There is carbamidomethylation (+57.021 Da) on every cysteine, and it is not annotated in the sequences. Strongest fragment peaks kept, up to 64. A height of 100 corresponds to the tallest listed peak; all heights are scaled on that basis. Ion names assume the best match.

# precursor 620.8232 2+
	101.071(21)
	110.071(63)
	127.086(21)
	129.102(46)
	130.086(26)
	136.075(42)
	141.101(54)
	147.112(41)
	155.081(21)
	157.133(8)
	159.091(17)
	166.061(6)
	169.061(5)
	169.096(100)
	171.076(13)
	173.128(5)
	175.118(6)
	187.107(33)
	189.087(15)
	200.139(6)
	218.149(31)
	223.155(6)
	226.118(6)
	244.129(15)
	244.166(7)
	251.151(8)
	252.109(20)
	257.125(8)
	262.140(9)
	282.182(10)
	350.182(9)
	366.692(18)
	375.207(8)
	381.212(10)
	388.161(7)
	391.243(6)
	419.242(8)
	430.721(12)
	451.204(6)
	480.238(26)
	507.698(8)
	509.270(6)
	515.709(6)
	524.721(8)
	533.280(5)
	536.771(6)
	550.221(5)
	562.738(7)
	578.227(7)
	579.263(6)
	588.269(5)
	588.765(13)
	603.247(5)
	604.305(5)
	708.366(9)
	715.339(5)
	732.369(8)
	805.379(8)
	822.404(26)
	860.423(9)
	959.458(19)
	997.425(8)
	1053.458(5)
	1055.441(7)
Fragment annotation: 169.096 b2 | 110.071 immonium H | 141.101 a2 | 129.102 y1-H2O | 136.075 immonium Y | 147.112 y1 | 218.149 y2 | 480.238 y8++ | 822.404 y7 | 130.086 y1-NH3 | 101.071 immonium Q | 252.109 internal HN | 959.458 y8 | 366.692 b7++ | 430.721 b8++ | 381.212 y3 | 282.182 b3 | 708.366 y6 | 860.423 b8 | 251.151 internal IH | 732.369 b7 | 257.125 internal QQ | 805.379 y7-NH3 | 419.242 b4 | 391.243 a4 | 451.204 internal HNAQ | 509.270 y4 | 200.139 y2-H2O | 536.771 y9++ | 223.155 internal IH-CO | 533.280 b5 | 715.339 b7-NH3
Possible identities:
1. PAIHNAQQYAK	secure, 99%
Calculated mass: 1239.6360 Da
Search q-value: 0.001
Observed mass: 1239.632 Da
Order not shown by the fragments: P1-A2, A6-Q7

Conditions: Proteins were digested with trypsin. Tandem mass spectra were obtained on Q Exactive by means of HCD fragmentation.